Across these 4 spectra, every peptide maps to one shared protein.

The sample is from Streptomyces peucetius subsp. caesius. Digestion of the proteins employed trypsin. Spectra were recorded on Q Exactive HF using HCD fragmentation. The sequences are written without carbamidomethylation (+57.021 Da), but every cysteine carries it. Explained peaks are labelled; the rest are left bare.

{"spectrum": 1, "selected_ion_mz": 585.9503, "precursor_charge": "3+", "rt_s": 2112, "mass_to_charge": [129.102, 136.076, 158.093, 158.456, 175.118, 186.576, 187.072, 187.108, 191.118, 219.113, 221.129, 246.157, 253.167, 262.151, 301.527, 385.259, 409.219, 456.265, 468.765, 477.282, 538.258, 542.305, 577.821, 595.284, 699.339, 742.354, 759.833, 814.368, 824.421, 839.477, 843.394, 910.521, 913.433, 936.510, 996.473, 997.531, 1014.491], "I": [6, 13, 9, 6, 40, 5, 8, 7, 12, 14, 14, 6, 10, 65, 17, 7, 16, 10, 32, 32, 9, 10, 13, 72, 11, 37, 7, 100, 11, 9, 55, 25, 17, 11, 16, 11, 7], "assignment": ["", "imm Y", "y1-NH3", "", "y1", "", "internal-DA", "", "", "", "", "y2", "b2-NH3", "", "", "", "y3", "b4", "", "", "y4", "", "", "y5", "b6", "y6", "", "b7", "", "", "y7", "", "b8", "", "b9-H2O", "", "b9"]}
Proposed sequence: LRDAENDVTFGEYAR [99%]

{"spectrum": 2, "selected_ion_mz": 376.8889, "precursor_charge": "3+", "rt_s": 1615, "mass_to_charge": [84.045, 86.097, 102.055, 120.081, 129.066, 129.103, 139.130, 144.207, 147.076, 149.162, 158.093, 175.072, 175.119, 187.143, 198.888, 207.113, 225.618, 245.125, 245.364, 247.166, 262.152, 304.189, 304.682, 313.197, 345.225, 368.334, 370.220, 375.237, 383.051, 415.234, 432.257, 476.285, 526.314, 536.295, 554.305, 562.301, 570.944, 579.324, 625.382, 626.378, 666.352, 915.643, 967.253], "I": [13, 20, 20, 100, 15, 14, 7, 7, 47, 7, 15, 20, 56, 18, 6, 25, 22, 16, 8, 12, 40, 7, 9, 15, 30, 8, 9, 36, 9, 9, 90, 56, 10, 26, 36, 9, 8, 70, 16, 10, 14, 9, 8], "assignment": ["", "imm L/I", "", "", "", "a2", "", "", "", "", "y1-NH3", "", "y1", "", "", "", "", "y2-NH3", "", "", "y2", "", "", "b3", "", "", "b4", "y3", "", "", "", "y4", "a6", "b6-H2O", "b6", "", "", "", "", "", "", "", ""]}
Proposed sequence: GVRGPSVTLSR [99%]

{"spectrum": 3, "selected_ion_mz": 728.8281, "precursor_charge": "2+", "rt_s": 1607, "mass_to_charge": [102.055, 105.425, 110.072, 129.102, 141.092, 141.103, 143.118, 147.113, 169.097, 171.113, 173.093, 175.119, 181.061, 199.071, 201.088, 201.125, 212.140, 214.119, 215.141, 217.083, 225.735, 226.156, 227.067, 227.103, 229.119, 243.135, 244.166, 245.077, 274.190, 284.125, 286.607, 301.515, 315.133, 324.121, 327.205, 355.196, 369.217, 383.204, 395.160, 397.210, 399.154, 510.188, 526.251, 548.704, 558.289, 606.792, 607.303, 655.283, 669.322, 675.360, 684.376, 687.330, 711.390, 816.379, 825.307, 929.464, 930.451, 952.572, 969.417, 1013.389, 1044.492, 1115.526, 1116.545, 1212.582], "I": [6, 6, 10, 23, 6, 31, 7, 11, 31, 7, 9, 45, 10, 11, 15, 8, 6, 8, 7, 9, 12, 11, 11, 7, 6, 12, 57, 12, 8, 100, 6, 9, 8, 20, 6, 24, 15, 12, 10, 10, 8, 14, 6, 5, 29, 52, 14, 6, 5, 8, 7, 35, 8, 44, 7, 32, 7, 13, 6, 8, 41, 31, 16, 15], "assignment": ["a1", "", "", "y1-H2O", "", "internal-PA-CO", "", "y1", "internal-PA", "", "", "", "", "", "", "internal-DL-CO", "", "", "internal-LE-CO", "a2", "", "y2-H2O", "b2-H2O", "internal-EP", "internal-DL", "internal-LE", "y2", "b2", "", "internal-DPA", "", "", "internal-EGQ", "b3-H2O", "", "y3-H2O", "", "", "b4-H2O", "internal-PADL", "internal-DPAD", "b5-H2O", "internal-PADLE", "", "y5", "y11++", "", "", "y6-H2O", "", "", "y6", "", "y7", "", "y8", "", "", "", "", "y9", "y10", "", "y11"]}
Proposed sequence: EDPADLEEGQEPK [99%]

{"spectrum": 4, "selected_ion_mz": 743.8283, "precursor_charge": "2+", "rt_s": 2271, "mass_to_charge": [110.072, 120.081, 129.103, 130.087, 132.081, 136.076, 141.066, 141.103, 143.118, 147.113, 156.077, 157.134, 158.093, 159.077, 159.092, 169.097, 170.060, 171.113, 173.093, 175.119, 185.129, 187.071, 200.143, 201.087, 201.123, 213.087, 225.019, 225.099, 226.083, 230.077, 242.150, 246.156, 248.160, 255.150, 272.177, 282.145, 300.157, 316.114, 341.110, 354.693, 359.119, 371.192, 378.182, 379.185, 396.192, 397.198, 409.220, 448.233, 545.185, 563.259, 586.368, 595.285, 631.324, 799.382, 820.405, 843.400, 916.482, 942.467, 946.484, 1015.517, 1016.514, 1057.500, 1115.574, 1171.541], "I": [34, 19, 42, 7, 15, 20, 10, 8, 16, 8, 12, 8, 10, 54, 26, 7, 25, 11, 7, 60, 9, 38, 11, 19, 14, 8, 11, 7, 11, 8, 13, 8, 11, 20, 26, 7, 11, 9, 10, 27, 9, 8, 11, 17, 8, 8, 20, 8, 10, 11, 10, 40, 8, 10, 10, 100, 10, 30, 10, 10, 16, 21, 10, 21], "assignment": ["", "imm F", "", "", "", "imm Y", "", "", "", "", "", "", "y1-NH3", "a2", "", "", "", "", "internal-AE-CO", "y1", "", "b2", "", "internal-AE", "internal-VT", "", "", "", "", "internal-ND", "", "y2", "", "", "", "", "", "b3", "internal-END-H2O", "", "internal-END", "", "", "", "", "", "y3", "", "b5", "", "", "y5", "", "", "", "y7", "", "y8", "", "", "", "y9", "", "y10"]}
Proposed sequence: DAENDVTFGEYAR [99%]

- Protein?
  Transcription termination/antitermination protein NusA (nusA, A0ABY6IFQ4).

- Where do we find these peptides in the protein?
  EDPADLEEGQEPK (61-73), LRDAENDVTFGEYAR (98-112), DAENDVTFGEYAR (100-112), GVRGPSVTLSR (170-180).

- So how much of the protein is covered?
  covered=39; length=331 residues; coverage=12%